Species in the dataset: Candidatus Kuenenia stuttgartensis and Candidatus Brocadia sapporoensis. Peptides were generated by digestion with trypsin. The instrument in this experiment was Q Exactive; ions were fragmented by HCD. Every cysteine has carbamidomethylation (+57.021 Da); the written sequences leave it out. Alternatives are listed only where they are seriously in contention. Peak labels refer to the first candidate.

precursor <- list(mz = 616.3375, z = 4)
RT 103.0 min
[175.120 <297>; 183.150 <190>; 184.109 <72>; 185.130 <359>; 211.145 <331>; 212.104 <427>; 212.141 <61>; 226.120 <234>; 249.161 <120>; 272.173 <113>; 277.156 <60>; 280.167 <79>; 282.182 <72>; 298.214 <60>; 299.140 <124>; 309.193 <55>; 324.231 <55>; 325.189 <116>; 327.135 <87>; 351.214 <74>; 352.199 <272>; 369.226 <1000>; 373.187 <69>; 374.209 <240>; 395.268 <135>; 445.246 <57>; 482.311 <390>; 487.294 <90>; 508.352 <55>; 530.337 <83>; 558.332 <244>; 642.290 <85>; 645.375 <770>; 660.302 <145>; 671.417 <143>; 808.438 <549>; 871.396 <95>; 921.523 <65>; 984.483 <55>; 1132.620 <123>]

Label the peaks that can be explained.
y1 +R 175.120 | y2 +P 272.173 | y3 +P 369.226 | y4 +I 482.311 | y5 +Y 645.375 | y6 +Y 808.438 | y7 +I 921.523 | y9 +PN 1132.620 | b2 +IA 185.130 | b3 +L 298.214 | b4 +P 395.268 | b5 +L 508.352 | b6 +Y 671.417 | y3-H2O 351.214 | y3-NH3 352.199 | internal LP-CO 183.150 | internal PN-CO 184.109 | internal LP 211.145 | internal PN 212.104 | internal PQ 226.120 | internal LY-CO 249.161 | internal LY 277.156 | internal ALP 282.182 | internal YY-CO 299.140 | internal LPL 324.231 | internal PNI 325.189 | internal YY 327.135 | internal PQF 373.187 | internal PLY 374.209 | internal LPLY 487.294 | internal PQFGTE 660.302

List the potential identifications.
IALPLYPQFGTEPNIYYIPPR - 0.99

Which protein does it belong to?
Nitrite oxidoreductase subunit B (narH, Q1PZD5, Kuenenia stuttgartiensis), residues 289 to 309.

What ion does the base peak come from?
The annotation at m/z 369.226 is y3, which stands for the last 3 residues (PPR), charge 1+.

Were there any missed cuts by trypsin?
It has none.

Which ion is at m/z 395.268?
The peak at m/z 395.268 is b4: the first 4 residues (IALP), charge 1+.